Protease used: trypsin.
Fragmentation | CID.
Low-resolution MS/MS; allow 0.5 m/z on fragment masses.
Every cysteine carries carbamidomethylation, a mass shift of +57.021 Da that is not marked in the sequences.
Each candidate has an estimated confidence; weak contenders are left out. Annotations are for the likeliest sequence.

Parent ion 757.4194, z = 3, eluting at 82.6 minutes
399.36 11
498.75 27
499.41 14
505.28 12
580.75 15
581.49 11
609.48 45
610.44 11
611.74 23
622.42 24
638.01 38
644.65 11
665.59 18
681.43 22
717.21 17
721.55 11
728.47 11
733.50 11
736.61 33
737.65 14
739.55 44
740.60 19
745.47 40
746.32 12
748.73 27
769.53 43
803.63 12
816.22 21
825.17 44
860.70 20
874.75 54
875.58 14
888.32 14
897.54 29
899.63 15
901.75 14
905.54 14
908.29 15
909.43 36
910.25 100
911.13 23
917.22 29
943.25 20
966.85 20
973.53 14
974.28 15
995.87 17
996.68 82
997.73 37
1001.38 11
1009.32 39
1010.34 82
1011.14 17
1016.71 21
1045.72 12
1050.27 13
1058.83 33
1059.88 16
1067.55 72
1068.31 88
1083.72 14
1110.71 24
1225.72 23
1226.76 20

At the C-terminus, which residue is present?
Residue: lysine (K).

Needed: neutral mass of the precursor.
Taking the proton mass 1.00728 off the m/z and then multiplying by 3 gives 2269.236 Da.

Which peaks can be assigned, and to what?
665.59 is y6, 736.61 is y7 +A, 899.63 is y8 +Y, 996.68 is y9 +P, 1110.71 is y10 +N, 1225.72 is y11 +D, 681.43 is y12^2 +K[Label:13C(6)15N(2)], 717.21 is y13^2 +A, 825.17 is y15^2 +ES, 874.75 is y16^2 +V, 910.25 is y17^2 +A, 966.85 is y18^2 +I, 1010.34 is y19^2 +S, 1067.55 is y20^2 +D, 622.42 is b6, 1045.72 is b10, 638.01 is b12^2 +DN, 803.63 is b15^2 +PYA, 860.70 is b16^2 +N, 917.22 is b17^2 +L, 973.53 is b18^2 +I, 1009.32 is b19^2 +A, 1058.83 is b20^2 +V, 733.50 is b7-18, 737.65 is y7+i, 997.73 is y9+i, 1226.76 is y11+i

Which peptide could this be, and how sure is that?
K[Label:13C(6)15N(2)]DSIAVESAK[Label:13C(6)15N(2)]DNPYANLIAVK[Label:13C(6)15N(2)], 99%

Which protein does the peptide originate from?
Lipoprotein (NWMN_0782, A0A0H3K6X5), residues 216 to 236.

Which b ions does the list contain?
b6, b10, b12, b15, b16, b17, b18, b19 and b20.

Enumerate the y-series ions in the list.
y6, y7, y8, y9, y10, y11, y12, y13, y15, y16, y17, y18, y19 and y20.